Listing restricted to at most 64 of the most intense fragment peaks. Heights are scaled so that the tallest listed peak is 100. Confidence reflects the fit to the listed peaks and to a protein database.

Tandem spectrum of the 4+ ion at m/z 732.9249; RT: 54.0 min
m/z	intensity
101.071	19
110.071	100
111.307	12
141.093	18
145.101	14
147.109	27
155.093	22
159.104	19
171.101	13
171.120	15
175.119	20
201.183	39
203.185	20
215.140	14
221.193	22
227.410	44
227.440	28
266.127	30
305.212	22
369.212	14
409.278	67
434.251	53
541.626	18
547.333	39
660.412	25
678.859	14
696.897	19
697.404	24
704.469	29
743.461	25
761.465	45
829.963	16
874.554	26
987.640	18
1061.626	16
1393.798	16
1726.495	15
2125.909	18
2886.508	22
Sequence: [+304.2054]-EILTLLQGVHQGAGFQDIPK[+304.2054]R
Assignment confidence: 0.99
Theoretical neutral mass: 2927.6806 Da; Species: Capra hircus; Measured neutral mass: 2927.670 Da
Peaks accounted for:
101.071	19	imm(Q)
110.071	100	imm(H)
111.307	12	unknown
141.093	18	unknown
145.101	14	unknown
147.109	27	unknown
155.093	22	unknown
159.104	19	unknown
171.101	13	unknown
171.120	15	unknown
175.119	20	y1
201.183	39	unknown
203.185	20	unknown
215.140	14	unknown
221.193	22	unknown
227.410	44	unknown
227.440	28	unknown
266.127	30	unknown
305.212	22	tag ion
369.212	14	unknown
409.278	67	y4^2
434.251	53	b1
541.626	18	unknown
547.333	39	b2
660.412	25	b3
678.859	14	unknown
696.897	19	y10^2
697.404	24	y10^2 M+1
704.469	29	y3
743.461	25	b4-18
761.465	45	b4
829.963	16	unknown
874.554	26	b5
987.640	18	b6
1061.626	16	unknown
1393.798	16	unknown
1726.495	15	unknown
2125.909	18	unknown
2886.508	22	unknown

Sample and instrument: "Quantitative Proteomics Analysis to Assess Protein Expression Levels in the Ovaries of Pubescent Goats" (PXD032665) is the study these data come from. Species sampled: Capra hircus. Conditions of this sample: strain: Anhui white goat; material: ovary; itraq mix: prepubertal and pubertal ovaries. Proteolytic enzyme: trypsin. Measurements were performed with Q Exactive HF as the instrument.